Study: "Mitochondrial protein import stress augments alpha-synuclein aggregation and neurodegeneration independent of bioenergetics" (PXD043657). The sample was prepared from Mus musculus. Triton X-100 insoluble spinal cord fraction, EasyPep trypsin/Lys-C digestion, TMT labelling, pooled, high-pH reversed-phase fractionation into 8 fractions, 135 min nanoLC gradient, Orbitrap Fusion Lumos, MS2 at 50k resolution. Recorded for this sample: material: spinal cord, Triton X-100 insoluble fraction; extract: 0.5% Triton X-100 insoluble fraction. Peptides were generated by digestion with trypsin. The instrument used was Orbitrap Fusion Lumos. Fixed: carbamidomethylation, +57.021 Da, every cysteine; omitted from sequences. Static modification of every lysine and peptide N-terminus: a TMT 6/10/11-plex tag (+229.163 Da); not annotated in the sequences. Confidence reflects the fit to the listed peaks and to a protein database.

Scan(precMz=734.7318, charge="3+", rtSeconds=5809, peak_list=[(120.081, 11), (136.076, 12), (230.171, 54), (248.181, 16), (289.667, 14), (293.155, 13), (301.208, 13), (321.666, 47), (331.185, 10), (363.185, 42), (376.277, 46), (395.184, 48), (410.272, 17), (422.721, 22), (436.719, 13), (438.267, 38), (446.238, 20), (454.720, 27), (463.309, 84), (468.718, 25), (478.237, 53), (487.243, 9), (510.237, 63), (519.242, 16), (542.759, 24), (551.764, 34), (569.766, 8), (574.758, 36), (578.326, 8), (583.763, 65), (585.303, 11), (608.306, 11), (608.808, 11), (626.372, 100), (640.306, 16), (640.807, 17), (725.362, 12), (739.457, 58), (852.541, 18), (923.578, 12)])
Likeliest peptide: AHM[+15.9949]GM[+15.9949]FTELAILYSK (confidence 99%)
Calculated monoisotopic mass: 2201.1630 Da
Mass error: +4.8 ppm
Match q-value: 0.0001
Interpreted peaks: y1 at 376.277, y2 at 463.309, y3 at 626.372, y4 at 739.457, y5 at 852.541, y6 at 923.578, b1 at 301.208, b2 at 438.267, b3 at 585.303, b3++ at 293.155, b4++ at 321.666, b5++ at 395.184, b6++ at 468.718, b7++ at 519.242, b8++ at 583.763, b9++ at 640.306, b4-CH4SO at 578.326, b5-CH4SO at 725.362, b7-H2O++ at 510.237, b8-H2O++ at 574.758, a2 at 410.272, immonium F at 120.081, immonium Y at 136.076, whole tag at 230.171, b9++ 13C at 640.807